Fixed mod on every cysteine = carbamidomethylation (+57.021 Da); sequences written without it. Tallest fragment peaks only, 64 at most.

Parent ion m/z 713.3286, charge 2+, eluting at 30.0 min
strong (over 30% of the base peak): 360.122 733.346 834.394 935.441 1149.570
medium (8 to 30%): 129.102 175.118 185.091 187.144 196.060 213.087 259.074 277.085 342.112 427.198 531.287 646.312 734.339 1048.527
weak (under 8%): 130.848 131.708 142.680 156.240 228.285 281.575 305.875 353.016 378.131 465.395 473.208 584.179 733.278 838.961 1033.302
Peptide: EM[Oxidation]TLTTSDEQVR
Match confidence: 0.99
Precursor error: -1.9 ppm | Share of listed intensity explained: 71% | Bonds covered: 8 of 11 | Source protein: Cytochrome c oxidase, subunit III (Fjoh_1659, A5FJD1)
Annotated peaks: y1 175.118, b2-CH4SO 213.087, b2-H2O 259.074, b2 277.085, b3-H2O 360.122, b3 378.131, b4-H2O 473.208, y4 531.287, y5 646.312, y6 733.346, y7 834.394, y8 935.441, y9 1048.527, y10 1149.570

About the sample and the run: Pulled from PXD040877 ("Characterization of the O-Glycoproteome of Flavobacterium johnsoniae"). Species of origin: Flavobacterium johnsoniae UW101. The sample: strain: UW101; extract: SDS-PAGE gel bands, trypsin digest. Proteins were cut into peptides with trypsin. Instrument of acquisition: Orbitrap Fusion Lumos.